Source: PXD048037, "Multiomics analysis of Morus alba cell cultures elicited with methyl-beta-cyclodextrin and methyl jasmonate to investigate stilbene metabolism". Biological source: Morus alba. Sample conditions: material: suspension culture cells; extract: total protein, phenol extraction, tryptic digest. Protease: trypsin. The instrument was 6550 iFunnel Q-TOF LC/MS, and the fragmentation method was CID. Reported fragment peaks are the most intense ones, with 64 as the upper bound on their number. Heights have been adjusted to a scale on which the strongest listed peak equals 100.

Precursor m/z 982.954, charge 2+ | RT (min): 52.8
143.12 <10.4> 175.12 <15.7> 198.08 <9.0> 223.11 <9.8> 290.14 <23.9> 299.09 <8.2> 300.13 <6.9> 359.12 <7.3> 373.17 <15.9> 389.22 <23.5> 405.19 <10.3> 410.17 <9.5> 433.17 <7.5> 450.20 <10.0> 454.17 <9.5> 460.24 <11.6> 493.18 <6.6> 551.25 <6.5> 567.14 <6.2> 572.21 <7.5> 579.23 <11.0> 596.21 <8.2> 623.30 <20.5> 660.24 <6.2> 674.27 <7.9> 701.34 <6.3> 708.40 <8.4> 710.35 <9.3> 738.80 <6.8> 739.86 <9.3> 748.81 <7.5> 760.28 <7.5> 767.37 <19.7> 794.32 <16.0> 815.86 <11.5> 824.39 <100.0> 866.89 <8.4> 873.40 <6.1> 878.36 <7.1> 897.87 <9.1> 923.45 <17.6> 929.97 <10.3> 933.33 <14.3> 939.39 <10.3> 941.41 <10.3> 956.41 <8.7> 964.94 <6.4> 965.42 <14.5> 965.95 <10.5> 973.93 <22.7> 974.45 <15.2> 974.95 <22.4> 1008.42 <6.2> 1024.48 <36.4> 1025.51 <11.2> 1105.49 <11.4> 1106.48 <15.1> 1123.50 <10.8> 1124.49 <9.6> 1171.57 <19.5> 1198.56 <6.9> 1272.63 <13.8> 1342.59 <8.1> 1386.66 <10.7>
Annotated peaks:
175.12: y1 +R
290.14: y2 +D
389.22: y3 +V
460.24: y4 +A
623.30: y5 +Y
710.35: y6 +S
767.37: y7 +G
824.39: y8 +G
923.45: y9 +V
1171.57: y11 +FT
1272.63: y12 +T
1386.66: y13 +N
450.20: b4
579.23: b5 +E
794.32: b7 +NT
941.41: b8 +F
1198.56: b11 +TVG
1342.59: b13 +GS
433.17: b4-NH3
1123.50: b10-H2O
1124.49: b10-NH3
551.25: a5
973.93: prec-H2O^2
974.45: prec-NH3^2
974.95: prec-NH3^2 M+1
Best hit: FSTNENTFTVGGSYAVDR
Conf.: very high
Could also be: -
Modified residues: none
Calculated monoisotopic mass: 1963.8912 Da
Bonds covered: 14 of 17
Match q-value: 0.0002
Measured neutral mass: 1963.893 Da
Order not shown by the fragments: F1-N4